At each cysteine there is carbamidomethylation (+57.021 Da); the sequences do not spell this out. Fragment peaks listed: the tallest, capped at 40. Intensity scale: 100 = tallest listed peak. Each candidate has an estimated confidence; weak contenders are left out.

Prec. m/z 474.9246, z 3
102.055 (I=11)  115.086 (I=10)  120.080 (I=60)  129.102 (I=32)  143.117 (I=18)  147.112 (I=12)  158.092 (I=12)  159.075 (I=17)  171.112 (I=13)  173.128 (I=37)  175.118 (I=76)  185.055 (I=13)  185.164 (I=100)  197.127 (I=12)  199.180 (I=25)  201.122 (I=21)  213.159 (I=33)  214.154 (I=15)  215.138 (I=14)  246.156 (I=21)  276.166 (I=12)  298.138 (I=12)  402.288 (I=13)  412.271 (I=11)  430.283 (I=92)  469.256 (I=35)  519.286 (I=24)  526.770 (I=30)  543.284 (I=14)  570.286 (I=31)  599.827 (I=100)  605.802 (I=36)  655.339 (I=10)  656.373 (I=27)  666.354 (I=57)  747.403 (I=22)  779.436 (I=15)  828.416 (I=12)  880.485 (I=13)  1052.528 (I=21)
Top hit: IVASN[Deamidated]GTIFSREK (high, 99%)
Explained intensity: 52%
Cleavages seen: 10 of 12
Organism: Stylophora pistillata
Order taken from the database: S10-E12
Identified fragments: immonium E = 102.055, immonium F = 120.080, y1-18 = 129.102, internal VA-28 = 143.117, y1 = 147.112, internal AS = 159.075, internal VA = 171.112, a2 = 185.164, internal TI-18 = 197.127, b2 = 213.159, internal TI = 215.138, y8^2+ = 469.256, y4 = 519.286, y9^2+ = 526.770, y10^2+ = 570.286, y11^2+ = 605.802, y12^2+ = 655.339, y5 = 666.354, y6 = 779.436, y7 = 880.485, y9 = 1052.528

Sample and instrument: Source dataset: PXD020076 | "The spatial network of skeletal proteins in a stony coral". The analysed material came from Stylophora pistillata. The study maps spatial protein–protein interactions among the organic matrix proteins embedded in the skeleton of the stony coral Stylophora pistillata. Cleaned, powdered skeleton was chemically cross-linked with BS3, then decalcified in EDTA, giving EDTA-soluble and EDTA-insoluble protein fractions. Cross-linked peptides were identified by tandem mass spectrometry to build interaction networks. Digestion enzyme: trypsin. Measured on Q Exactive HF.